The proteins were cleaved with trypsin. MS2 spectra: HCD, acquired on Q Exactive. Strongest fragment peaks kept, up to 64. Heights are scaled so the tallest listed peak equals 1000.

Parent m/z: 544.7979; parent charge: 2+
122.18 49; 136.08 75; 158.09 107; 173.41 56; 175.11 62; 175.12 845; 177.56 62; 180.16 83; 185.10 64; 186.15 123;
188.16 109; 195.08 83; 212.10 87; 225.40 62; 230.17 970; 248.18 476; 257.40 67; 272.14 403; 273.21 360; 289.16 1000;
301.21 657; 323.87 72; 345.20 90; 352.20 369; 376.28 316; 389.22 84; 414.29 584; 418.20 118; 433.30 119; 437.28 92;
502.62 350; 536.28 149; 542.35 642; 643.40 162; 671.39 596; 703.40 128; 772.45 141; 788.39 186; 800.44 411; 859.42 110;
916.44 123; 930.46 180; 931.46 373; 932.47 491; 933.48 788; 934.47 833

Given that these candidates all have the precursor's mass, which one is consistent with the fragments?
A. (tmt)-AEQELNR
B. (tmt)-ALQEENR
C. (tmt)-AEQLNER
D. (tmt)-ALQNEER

The answer is B. How many b and y ions does each candidate match? 5 for A, 9 for B, 5 for C and 5 for D.

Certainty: secure
Annotated peaks: 175.12 -> y1, 289.16 -> y2, 418.20 -> y3, 788.39 -> y6, 301.21 -> b1, 414.29 -> b2, 542.35 -> b3, 671.39 -> b4, 800.44 -> b5, 158.09 -> y1-NH3, 272.14 -> y2-NH3, 273.21 -> a1, 643.40 -> a4, 772.45 -> a5, 536.28 -> prec-NH3²⁺, 230.17 -> tag ion